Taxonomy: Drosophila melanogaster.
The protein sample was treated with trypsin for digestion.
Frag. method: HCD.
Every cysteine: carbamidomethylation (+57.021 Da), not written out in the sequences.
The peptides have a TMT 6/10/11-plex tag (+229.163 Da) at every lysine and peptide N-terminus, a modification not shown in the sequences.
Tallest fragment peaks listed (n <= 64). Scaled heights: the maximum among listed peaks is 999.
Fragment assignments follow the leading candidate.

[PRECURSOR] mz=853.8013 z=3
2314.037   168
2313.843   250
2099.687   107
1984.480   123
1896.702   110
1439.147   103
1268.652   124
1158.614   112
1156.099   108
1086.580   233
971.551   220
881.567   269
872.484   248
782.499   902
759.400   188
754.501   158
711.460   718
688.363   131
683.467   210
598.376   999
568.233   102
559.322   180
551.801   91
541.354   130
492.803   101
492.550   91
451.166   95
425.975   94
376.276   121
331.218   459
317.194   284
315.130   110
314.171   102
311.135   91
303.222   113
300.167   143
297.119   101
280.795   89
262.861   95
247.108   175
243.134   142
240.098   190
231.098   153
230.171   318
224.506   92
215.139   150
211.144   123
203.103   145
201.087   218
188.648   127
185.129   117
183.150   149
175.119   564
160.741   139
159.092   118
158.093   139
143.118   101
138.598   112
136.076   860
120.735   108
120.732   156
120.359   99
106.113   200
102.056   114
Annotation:
ion	m/z
y1	175.12
y3	317.19
y5	559.32
y6	688.36
y7	759.40
y8	872.48
y9	971.55
y10	1086.58
b1	331.22
b3	541.35
b4	598.38
b5	711.46
b6	782.50
b7	881.57
y1-NH3	158.09
y3-NH3	300.17
y12-NH3	1268.65
a1	303.22
a5	683.47
a6	754.50
internal PI-CO	183.15
internal LA	185.13
internal AE	201.09
internal TE-CO	203.10
internal PI	211.14
internal EL-CO	215.14
internal TE	231.10
internal EL	243.13
internal LAE	314.17
internal QAD	315.13
imm E	102.06
imm Y	136.08
whole tag	230.17
Top candidate: TPIGLAVYTEQADVLAELEAAR
Certainty: 0.99
Modifications: only the fixed ones
Molecular formula: C111[13C]4H188N27[15N]O37
Share of listed intensity explained: 71%
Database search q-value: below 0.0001
Neutral mass: 2558.382 Da